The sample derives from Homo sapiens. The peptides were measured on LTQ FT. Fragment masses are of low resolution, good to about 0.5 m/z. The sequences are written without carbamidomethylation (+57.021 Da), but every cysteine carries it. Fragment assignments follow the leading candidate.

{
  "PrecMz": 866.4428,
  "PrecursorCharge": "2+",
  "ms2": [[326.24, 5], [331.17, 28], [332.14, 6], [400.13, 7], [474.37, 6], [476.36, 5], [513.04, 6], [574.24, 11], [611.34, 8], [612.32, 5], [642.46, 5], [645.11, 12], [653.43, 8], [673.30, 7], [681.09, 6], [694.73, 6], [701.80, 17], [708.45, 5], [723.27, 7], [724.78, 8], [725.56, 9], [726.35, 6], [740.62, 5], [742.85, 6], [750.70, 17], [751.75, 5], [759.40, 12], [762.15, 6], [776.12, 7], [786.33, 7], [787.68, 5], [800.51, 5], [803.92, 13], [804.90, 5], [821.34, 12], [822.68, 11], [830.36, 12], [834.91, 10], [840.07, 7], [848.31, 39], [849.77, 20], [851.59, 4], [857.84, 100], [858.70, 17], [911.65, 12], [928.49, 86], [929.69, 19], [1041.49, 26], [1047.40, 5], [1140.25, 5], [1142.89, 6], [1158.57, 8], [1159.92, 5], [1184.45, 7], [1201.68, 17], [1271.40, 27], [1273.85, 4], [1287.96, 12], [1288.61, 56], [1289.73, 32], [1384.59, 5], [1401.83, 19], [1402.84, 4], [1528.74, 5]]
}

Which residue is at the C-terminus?
Lysine, K.

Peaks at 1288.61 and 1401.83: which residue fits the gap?
The distance between the peaks is 113.22, which fits the residue mass of leucine or isoleucine (L/I), 113.08.

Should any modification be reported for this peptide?
No, there is none to report.

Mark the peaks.
574.24 is y_5, 928.49 is y_8, 1041.49 is y_9, 1201.68 is y_10, 1288.61 is y_11, 645.11 is y_11++, 1401.83 is y_12, 701.80 is y_12++, 750.70 is y_13++, 331.17 is b_3, 1158.57 is b_10, 1528.74 is b_13, 1184.45 is y_10-NH3, 1384.59 is y_12-NH3, 673.30 is b_6-H2O, 857.84 is prec-H2O++, 1289.73 is y_11 isotope, 1402.84 is y_12 isotope

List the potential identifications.
CAVLSCLPKEEQIGK
Posterior probability: 0.99
Runners-up: none

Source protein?
Beta-defensin 103 (DEFB103A, P81534), residues 40 to 54.

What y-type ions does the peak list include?
y5, y8, y9, y10, y11, y12 and y13.